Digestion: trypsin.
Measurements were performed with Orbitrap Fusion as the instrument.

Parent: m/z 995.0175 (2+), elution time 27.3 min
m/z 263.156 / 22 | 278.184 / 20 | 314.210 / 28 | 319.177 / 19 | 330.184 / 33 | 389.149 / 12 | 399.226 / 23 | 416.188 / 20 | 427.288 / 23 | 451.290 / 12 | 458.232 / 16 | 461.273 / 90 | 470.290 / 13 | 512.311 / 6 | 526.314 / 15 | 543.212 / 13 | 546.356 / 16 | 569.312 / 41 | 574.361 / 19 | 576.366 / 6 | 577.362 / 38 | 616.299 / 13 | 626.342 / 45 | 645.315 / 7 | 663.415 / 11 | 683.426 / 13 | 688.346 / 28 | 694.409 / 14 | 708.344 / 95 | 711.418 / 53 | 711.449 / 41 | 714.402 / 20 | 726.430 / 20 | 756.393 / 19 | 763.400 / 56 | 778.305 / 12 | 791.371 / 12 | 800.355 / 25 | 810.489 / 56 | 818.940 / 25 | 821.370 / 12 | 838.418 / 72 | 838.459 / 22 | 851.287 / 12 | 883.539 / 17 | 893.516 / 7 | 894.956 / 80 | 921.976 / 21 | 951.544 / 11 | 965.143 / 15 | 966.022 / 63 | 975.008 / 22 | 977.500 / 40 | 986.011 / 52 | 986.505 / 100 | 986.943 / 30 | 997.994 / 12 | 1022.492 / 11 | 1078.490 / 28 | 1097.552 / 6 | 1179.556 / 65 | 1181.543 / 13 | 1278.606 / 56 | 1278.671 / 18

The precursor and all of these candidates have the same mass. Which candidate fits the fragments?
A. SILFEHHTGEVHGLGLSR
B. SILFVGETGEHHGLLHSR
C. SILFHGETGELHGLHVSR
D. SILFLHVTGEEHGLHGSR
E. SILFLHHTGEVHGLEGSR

SILFLHVTGEEHGLHGSR (D). In terms of matched b and y ions, the counts are 5 for A, 4 for B, 4 for C, 15 for D and 9 for E.

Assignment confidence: very high
Peaks accounted for: 314.210 [b3], 319.177 [y3], 461.273 [b4], 569.312 [y5], 574.361 [b5], 626.342 [y6], 683.426 [a6], 708.344 [y13 2+], 711.418 [b6], 763.400 [y7], 810.489 [b7], 838.418 [y15 2+], 893.516 [b8-H2O], 894.956 [y16 2+], 986.011 [parent-H2O 2+], 986.505 [parent-NH3 2+], 1078.490 [y10], 1179.556 [y11], 1278.606 [y12]